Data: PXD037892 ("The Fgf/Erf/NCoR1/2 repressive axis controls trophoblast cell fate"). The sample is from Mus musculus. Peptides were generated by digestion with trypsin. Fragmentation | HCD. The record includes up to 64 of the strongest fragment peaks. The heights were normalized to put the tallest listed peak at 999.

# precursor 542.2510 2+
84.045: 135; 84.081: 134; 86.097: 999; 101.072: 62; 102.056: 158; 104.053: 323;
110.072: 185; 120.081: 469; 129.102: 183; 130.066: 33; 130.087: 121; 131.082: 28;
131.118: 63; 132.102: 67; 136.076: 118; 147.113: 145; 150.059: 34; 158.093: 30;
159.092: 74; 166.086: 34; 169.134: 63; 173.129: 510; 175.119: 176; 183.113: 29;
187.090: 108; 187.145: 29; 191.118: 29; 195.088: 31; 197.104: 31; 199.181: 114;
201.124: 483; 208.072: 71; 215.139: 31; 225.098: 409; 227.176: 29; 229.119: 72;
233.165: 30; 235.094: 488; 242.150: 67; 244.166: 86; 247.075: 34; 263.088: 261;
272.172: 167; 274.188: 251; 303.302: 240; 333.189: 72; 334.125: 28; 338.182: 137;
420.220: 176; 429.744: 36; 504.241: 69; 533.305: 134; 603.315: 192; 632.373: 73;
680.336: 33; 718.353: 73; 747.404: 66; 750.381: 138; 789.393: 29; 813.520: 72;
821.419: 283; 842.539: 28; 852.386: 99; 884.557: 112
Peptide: C(mmts)LAFVDDVR
Confidence: very strong, 99%
Competing matches: -
Modified residues: methylthio (MMTS) blocking on C1; Monoisotopic mass: 1082.4889 Da; Mass error: -1.3 ppm; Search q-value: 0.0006; Source protein: KAT8 regulatory NSL complex subunit 2 (Kansl2, Q8BQR4); Residues: 302-310; Neutral mass: 1082.487 Da; Order not shown by the fragments: C1-L2
Interpreted peaks: 86.097 imm(L/I), 120.081 imm(F), 158.093 y1-NH3, 175.119 y1, 235.094 a2, 263.088 b2, 274.188 y2, 334.125 b3, 504.241 y4, 603.315 y5, 750.381 y6, 821.419 y7